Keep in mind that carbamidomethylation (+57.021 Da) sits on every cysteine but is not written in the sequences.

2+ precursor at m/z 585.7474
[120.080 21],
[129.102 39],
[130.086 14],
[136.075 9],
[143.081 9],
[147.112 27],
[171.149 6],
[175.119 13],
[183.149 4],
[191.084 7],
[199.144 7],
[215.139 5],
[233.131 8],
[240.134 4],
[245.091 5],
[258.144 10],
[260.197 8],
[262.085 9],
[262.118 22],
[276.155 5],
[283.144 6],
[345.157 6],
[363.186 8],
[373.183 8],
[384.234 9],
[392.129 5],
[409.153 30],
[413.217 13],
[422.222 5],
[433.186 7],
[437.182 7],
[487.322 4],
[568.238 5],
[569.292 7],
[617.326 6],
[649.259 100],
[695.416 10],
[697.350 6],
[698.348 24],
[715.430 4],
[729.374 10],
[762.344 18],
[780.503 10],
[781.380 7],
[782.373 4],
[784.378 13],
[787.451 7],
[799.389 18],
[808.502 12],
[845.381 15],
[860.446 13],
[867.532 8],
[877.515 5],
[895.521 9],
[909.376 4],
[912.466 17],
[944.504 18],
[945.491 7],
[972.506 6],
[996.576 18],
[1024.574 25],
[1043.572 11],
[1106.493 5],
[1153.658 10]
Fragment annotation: y(1) +R 175.119, y(3) +M(ox)D 437.182, y(5) +PD 649.259, y(6) +I 762.344, y(7) +M(ox) 909.376, b(2) +FN 262.118, b(3) +M(ox) 409.153, y(3)-CH4SO 373.183, y(6)-CH4SO 698.348, y(7)-CH4SO 845.381, b(2)-NH3 245.091, b(3)-CH4SO 345.157, b(3)-NH3 392.129, immonium F 120.080
Match: FNM(ox)IPDM(ox)DR (firm)
Modified residues: oxidation on M3 and oxidation on M7
Error: -3.7 ppm
Bonds covered: 5 of 8
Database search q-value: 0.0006
From protein: Tektin (g.25433, A0A1B6GWJ6)
Precursor neutral mass: 1169.480 Da
Residues the ladder does not order: F1-N2, P5-D6, M7-D8
Another precursor seems to contribute: LNRPLTLSEK (2+), giving y(1) 147.112, y(2) 276.155, y(3) 363.186, b(3) 384.234, b(6) 695.416, y(7) 787.451, b(7) 808.502, b(9) 1024.574

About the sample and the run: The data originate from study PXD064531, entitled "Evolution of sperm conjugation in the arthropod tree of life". Conditions of this sample: organism: Cuerna striata; material: spermatostyles (pooled from several males); extract: SDS-PAGE gel slice, in-gel tryptic digest; fraction: gel slice 2. Protease: trypsin. Tandem mass spectra were obtained on Orbitrap Fusion Lumos.